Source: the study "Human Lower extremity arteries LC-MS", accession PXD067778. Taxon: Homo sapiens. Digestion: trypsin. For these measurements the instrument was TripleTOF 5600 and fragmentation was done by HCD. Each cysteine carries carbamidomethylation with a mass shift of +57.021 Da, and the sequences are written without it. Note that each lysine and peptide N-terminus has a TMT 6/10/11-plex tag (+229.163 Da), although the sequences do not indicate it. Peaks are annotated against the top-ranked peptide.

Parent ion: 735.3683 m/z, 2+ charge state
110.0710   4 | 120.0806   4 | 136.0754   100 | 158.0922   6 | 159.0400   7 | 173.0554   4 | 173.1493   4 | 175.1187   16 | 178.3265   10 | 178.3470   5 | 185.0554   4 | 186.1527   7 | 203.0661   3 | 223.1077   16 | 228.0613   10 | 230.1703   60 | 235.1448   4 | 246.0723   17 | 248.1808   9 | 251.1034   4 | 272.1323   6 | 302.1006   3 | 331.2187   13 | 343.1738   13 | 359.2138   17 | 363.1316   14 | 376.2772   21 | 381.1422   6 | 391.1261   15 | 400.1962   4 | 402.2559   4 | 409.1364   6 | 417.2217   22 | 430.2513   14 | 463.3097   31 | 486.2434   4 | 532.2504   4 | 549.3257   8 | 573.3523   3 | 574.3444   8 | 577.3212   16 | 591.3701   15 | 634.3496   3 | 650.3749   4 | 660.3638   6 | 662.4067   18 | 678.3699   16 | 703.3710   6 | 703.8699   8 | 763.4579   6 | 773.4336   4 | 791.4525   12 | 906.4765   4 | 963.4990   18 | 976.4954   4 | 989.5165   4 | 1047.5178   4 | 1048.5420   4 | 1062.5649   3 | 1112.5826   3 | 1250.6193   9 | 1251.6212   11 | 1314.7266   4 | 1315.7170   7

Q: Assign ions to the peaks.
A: 230.1703 cleaved tag, 417.2217 y3, 359.2138 b1, 175.1187 y1, 577.3212 b3, 678.3699 b4, 430.2513 b2, 331.2187 a1, 791.4525 b5, 703.8699 parent-CH4SO^2 M+1, 549.3257 a3, 660.3638 b4-H2O, 158.0922 y1-NH3, 703.3710 parent-CH4SO^2, 763.4579 a5, 400.1962 y3-NH3, 532.2504 y4, 650.3749 a4, 402.2559 a2, 120.0806 immonium F, 1047.5178 y9-CH4SO, 989.5165 b7-CH4SO

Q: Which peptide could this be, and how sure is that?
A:
#1 EAFTIM[Oxidation]DQNR - 99%

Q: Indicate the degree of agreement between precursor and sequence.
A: The theoretical m/z is 735.3664, which gives an error of +2.5 ppm.

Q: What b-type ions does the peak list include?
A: b1, b2, b3, b4 and b5.